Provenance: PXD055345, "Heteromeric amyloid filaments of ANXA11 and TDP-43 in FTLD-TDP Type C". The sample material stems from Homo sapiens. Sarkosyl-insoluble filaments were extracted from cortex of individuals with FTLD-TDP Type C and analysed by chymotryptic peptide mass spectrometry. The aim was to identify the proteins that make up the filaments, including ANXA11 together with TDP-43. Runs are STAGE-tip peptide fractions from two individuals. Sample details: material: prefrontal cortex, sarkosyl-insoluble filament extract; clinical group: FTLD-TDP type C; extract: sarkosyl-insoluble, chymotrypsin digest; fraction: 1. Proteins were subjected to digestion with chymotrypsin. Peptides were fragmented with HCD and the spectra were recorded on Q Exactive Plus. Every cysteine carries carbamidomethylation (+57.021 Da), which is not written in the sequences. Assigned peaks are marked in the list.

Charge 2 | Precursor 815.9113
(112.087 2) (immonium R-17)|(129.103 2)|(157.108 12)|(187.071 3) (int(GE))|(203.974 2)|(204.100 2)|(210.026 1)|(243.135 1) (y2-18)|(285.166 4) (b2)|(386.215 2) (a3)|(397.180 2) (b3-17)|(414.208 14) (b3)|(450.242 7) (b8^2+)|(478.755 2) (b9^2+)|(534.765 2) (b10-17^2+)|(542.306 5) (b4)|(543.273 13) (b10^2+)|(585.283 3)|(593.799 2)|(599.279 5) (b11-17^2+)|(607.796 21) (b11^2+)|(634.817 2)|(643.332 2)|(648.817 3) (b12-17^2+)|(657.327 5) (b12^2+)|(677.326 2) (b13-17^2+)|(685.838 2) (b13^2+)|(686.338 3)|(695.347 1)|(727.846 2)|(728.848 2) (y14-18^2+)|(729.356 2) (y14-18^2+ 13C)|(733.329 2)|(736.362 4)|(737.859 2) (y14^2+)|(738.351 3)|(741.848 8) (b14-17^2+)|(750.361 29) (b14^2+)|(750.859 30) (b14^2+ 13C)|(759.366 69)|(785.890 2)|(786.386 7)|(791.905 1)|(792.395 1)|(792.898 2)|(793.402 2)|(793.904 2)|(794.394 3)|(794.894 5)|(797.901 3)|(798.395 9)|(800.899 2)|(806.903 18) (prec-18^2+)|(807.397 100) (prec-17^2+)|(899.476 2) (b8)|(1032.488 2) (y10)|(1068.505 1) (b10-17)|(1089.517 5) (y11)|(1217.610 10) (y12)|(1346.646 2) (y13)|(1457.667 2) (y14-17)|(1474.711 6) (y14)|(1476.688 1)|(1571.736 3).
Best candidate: RQEKGGSRGEEVGEL
Confidence: 0.99
Error: +0.6 ppm | Cleavages seen: 12 of 14 | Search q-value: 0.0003 | Protein match: 2',3'-cyclic-nucleotide 3'-phosphodiesterase (CNP, P09543) | Protein positions: 353-367 | Taxon: Homo sapiens | Precursor neutral mass: 1629.808 Da